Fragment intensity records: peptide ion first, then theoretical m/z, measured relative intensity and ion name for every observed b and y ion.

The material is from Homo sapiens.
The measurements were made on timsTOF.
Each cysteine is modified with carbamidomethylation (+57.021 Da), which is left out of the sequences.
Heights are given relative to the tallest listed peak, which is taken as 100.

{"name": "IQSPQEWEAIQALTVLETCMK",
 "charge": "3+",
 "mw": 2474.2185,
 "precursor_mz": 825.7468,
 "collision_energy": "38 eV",
 "mz_values": [242.150, 329.182, 438.184, 440.717, 539.232, 554.293, 668.274, 683.336, 781.358, 869.415, 880.427, 981.474, 998.458, 1025.503, 1069.495, 1074.029, 1094.558, 1117.545, 1165.596, 1181.574, 1182.579, 1293.654, 1381.675],
 "intensity_values": [46, 67, 67, 70, 68, 64, 36, 92, 36, 34, 57, 26, 33, 37, 44, 35, 64, 78, 27, 100, 50, 29, 40],
 "ann": ["b(2)", "b(3)", "y(3)", "y(7) 2+", "y(4)", "b(5)", "y(5)", "b(6)", "y(6)", "b(7)", "y(7)", "y(8)", "b(8)", "y(17) 2+", "b(9)", "y(18) 2+", "y(9)", "y(19) 2+", "y(10)", "y(20) 2+", "b(10)", "y(11)", "b(12)"]}

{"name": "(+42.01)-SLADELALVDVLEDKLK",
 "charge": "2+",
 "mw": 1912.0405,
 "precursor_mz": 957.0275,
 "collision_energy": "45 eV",
 "mz_values": [243.134, 260.197, 314.171, 429.198, 503.319, 558.241, 671.325, 742.362, 745.445, 844.514, 954.514, 959.541, 1058.609, 1171.693, 1242.730, 1355.814],
 "intensity_values": [31, 43, 100, 34, 52, 26, 71, 48, 80, 63, 34, 47, 50, 19, 28, 47],
 "ann": ["b(2)", "y(2)", "b(3)", "b(4)", "y(4)", "b(5)", "b(6)", "b(7)", "y(6)", "y(7)", "b(9)", "y(8)", "y(9)", "y(10)", "y(11)", "y(12)"]}

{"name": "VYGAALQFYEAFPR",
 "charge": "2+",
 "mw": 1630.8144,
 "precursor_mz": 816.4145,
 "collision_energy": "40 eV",
 "mz_values": [263.139, 272.172, 320.160, 391.198, 419.240, 462.235, 490.277, 575.319, 619.320, 703.377, 782.383, 850.446, 929.452, 1013.509, 1057.510, 1170.594, 1241.631, 1312.668, 1360.657, 1369.690],
 "intensity_values": [59, 84, 69, 64, 48, 39, 19, 44, 100, 50, 51, 50, 86, 44, 37, 35, 63, 25, 18, 49],
 "ann": ["b(2)", "y(2)", "b(3)", "b(4)", "y(3)", "b(5)", "y(4)", "b(6)", "y(5)", "b(7)", "y(6)", "b(8)", "y(7)", "b(9)", "y(8)", "y(9)", "y(10)", "y(11)", "b(12)", "y(12)"]}

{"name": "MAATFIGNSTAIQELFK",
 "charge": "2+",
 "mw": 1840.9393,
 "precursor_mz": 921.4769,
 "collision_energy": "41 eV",
 "mz_values": [203.085, 274.122, 294.181, 375.170, 407.265, 522.238, 536.308, 635.322, 664.366, 692.344, 777.451, 806.387, 848.488, 893.419, 949.535, 994.466, 1036.567, 1065.503, 1150.610, 1178.587, 1207.632, 1306.646, 1320.716, 1435.689, 1467.784, 1568.832, 1639.869],
 "intensity_values": [17, 13, 19, 16, 10, 59, 44, 65, 100, 12, 31, 22, 24, 10, 17, 16, 22, 10, 27, 14, 73, 10, 19, 6, 23, 8, 5],
 "ann": ["b(2)", "b(3)", "y(2)", "b(4)", "y(3)", "b(5)", "y(4)", "b(6)", "y(5)", "b(7)", "y(6)", "b(8)", "y(7)", "b(9)", "y(8)", "b(10)", "y(9)", "b(11)", "y(10)", "b(12)", "y(11)", "b(13)", "y(12)", "b(14)", "y(13)", "y(14)", "y(15)"]}

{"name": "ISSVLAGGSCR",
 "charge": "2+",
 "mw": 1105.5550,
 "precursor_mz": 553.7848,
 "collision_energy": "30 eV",
 "mz_values": [387.224, 422.182, 479.203, 536.225, 571.345, 607.262, 720.346, 819.414, 906.446, 993.478],
 "intensity_values": [66, 39, 17, 100, 35, 46, 47, 30, 68, 50],
 "ann": ["b(4)", "y(3)", "y(4)", "y(5)", "b(6)", "y(6)", "y(7)", "y(8)", "y(9)", "y(10)"]}

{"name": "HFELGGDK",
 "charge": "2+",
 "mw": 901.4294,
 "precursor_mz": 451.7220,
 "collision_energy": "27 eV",
 "mz_values": [262.140, 285.135, 319.161, 376.183, 414.177, 489.267, 527.261, 584.283, 618.309, 641.304, 756.331, 765.378],
 "intensity_values": [14, 44, 6, 38, 19, 36, 24, 21, 45, 16, 44, 100],
 "ann": ["y(2)", "b(2)", "y(3)", "y(4)", "b(3)", "y(5)", "b(4)", "b(5)", "y(6)", "b(6)", "b(7)", "y(7)"]}

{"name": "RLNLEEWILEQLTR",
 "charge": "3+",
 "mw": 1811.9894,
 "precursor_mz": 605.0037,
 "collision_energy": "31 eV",
 "mz_values": [313.685, 384.235, 646.352, 755.405, 759.436, 941.484],
 "intensity_values": [100, 42, 36, 84, 55, 78],
 "ann": ["b(5) 2+", "b(3)", "y(5)", "b(6)", "y(6)", "b(7)"]}

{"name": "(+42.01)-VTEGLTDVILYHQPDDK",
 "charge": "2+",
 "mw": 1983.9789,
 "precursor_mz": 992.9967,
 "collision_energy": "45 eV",
 "mz_values": [262.140, 377.167, 429.198, 474.219, 542.282, 602.278, 643.330, 739.337, 758.357, 857.425, 902.400, 970.509, 1015.484, 1083.593, 1128.568, 1227.637, 1342.664, 1383.715, 1443.711, 1511.774],
 "intensity_values": [100, 56, 49, 39, 39, 70, 49, 34, 62, 64, 49, 43, 36, 80, 49, 61, 28, 67, 40, 33],
 "ann": ["y(2)", "y(3)", "b(4)", "y(4)", "b(5)", "y(5)", "b(6)", "y(6)", "b(7)", "b(8)", "y(7)", "b(9)", "y(8)", "b(10)", "y(9)", "y(10)", "y(11)", "b(12)", "y(12)", "b(13)"]}

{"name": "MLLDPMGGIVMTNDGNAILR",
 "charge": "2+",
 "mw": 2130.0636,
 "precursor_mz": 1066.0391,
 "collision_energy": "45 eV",
 "mz_values": [245.132, 288.203, 358.216, 401.287, 472.324, 473.243, 570.296, 586.367, 643.389, 701.336, 758.358, 758.416, 815.379, 872.458, 928.463, 973.506, 1027.531, 1104.547, 1158.572, 1203.615, 1259.620, 1316.699, 1373.663, 1373.721, 1430.742, 1488.690, 1545.711, 1561.782, 1658.835, 1659.754],
 "intensity_values": [17, 30, 21, 23, 22, 100, 22, 25, 41, 25, 36, 22, 29, 31, 64, 35, 27, 80, 30, 63, 4, 17, 8, 29, 14, 5, 5, 12, 15, 6],
 "ann": ["b(2)", "y(2)", "b(3)", "y(3)", "y(4)", "b(4)", "b(5)", "y(5)", "y(6)", "b(6)", "b(7)", "y(7)", "b(8)", "y(8)", "b(9)", "y(9)", "b(10)", "y(10)", "b(11)", "y(11)", "b(12)", "y(12)", "b(13)", "y(13)", "y(14)", "b(14)", "b(15)", "y(15)", "y(16)", "b(16)"]}

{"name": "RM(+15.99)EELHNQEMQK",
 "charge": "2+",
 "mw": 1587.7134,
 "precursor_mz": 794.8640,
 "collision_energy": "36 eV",
 "mz_values": [406.212, 562.229, 663.313, 675.313, 777.356, 812.372, 914.415, 926.415, 1156.542, 1183.516],
 "intensity_values": [100, 40, 65, 98, 60, 55, 50, 38, 26, 31],
 "ann": ["y(3)", "b(4)", "y(5)", "b(5)", "y(6)", "b(6)", "y(7)", "b(7)", "y(9)", "b(9)"]}

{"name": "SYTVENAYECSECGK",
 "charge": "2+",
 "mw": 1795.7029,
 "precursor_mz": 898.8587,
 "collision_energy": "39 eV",
 "mz_values": [251.103, 352.150, 364.165, 451.219, 493.208, 580.240, 580.261, 694.304, 740.270, 765.341, 869.313, 928.405, 1032.376, 1057.447, 1103.413, 1217.456, 1217.478, 1346.499, 1445.567, 1593.583],
 "intensity_values": [75, 84, 100, 26, 64, 75, 37, 40, 54, 36, 23, 40, 41, 55, 17, 29, 36, 64, 41, 60],
 "ann": ["b(2)", "b(3)", "y(3)", "b(4)", "y(4)", "y(5)", "b(5)", "b(6)", "y(6)", "b(7)", "y(7)", "b(8)", "y(8)", "b(9)", "y(9)", "y(10)", "b(10)", "y(11)", "y(12)", "b(13)"]}

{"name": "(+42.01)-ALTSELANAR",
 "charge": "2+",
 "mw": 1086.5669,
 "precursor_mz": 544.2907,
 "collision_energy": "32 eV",
 "mz_values": [227.139, 246.156, 360.199, 415.219, 431.236, 544.320, 657.345, 673.363, 760.395, 861.442, 974.527],
 "intensity_values": [50, 41, 76, 53, 93, 42, 58, 60, 100, 85, 31],
 "ann": ["b(2)", "y(2)", "y(3)", "b(4)", "y(4)", "y(5)", "b(6)", "y(6)", "y(7)", "y(8)", "y(9)"]}

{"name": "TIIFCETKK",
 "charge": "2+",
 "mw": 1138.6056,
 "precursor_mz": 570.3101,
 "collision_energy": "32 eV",
 "mz_values": [215.139, 275.208, 328.223, 376.255, 505.298, 665.329, 812.397, 925.481, 993.507, 1038.565],
 "intensity_values": [14, 17, 20, 17, 13, 21, 75, 100, 4, 5],
 "ann": ["b(2)", "y(2)", "b(3)", "y(3)", "y(4)", "y(5)", "y(6)", "y(7)", "b(8)", "y(8)"]}

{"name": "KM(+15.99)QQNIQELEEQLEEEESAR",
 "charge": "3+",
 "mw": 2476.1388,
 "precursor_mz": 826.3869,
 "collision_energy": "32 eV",
 "mz_values": [333.188, 404.196, 462.231, 481.725, 508.745, 532.255, 545.754, 565.287, 591.273, 610.276, 629.808, 646.298, 674.797, 694.330, 720.316, 731.339, 758.359, 759.382, 814.901, 849.358, 859.889, 879.422, 887.440, 943.944, 962.443, 1008.465, 1016.483, 1072.986, 1090.501, 1101.511, 1116.502, 1129.567, 1152.021, 1219.544, 1258.610, 1348.586, 1387.652, 1461.670],
 "intensity_values": [60, 32, 48, 31, 39, 77, 49, 61, 51, 48, 39, 100, 38, 67, 89, 43, 66, 30, 53, 55, 54, 49, 37, 70, 38, 44, 38, 30, 44, 22, 44, 20, 25, 26, 31, 63, 20, 40],
 "ann": ["y(3)", "b(3)", "y(4)", "y(8) 2+", "b(8) 2+", "b(4)", "y(9) 2+", "b(9) 2+", "y(5)", "y(10) 2+", "b(10) 2+", "b(5)", "y(11) 2+", "b(11) 2+", "y(6)", "y(12) 2+", "b(12) 2+", "b(6)", "b(13) 2+", "y(7)", "y(14) 2+", "b(14) 2+", "b(7)", "b(15) 2+", "y(8)", "b(16) 2+", "b(8)", "b(17) 2+", "y(9)", "y(18) 2+", "b(18) 2+", "b(9)", "b(19) 2+", "y(10)", "b(10)", "y(11)", "b(11)", "y(12)"]}